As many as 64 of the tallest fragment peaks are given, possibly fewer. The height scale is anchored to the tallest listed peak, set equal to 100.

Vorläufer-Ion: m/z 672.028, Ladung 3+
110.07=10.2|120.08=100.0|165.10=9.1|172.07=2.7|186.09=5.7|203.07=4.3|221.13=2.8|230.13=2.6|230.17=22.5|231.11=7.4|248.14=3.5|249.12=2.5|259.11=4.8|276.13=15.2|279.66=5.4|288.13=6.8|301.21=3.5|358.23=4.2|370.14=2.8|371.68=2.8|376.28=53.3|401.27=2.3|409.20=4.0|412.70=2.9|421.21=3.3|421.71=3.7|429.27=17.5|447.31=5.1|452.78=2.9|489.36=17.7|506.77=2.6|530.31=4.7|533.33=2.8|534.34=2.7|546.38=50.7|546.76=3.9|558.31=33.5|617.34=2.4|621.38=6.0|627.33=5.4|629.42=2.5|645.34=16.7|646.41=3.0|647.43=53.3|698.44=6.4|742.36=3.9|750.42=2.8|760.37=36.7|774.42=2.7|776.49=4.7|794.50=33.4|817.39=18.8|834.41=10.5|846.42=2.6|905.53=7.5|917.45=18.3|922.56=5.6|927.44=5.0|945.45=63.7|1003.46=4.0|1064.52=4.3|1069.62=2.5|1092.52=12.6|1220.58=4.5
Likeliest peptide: (tmt)-AGAESDGQFQFTGIK(tmt)
How sure: confident, 99%
Explained intensity: 85% | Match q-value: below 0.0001 | Protein match: ATP synthase F(0) complex subunit k, mitochondrial (Atp5mk, Q78IK2) | Protein positions: 2-16 | Protein's organism: Mus musculus | Measured neutral mass: 2013.062 Da | Order taken from the database: none
Annotation: 120.08 = F immonium, 186.09 = internal GQ, 203.07 = internal SD, 221.13 = internal FT-CO, 230.17 = whole tag, 231.11 = internal FT-H2O, 248.14 = internal QF-CO, 249.12 = internal FT, 276.13 = internal QF, 301.21 = b1, 358.23 = b2, 376.28 = y1, 401.27 = a3, 429.27 = b3, 452.78 = y6-H2O²⁺, 489.36 = y2, 530.31 = a4, 546.38 = y3, 558.31 = b4, 617.34 = a5, 627.33 = b5-H2O, 629.42 = y4-H2O, 645.34 = b5, 647.43 = y4, 742.36 = b6-H2O, 760.37 = b6, 776.49 = y5-H2O, 794.50 = y5, 817.39 = b7, 905.53 = y6-NH3, 917.45 = a8, 922.56 = y6, 927.44 = b8-H2O, 945.45 = b8, 1064.52 = a9, 1069.62 = y7, 1092.52 = b9, 1220.58 = b10

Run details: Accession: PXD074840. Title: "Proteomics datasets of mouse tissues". Material from Mus musculus was analysed. Experimental condition: strain: C57BL/6N; sex: male and female mixed in TMT set. Enzyme used for proteolysis: trypsin. Setup: Orbitrap Exploris 240, HCD.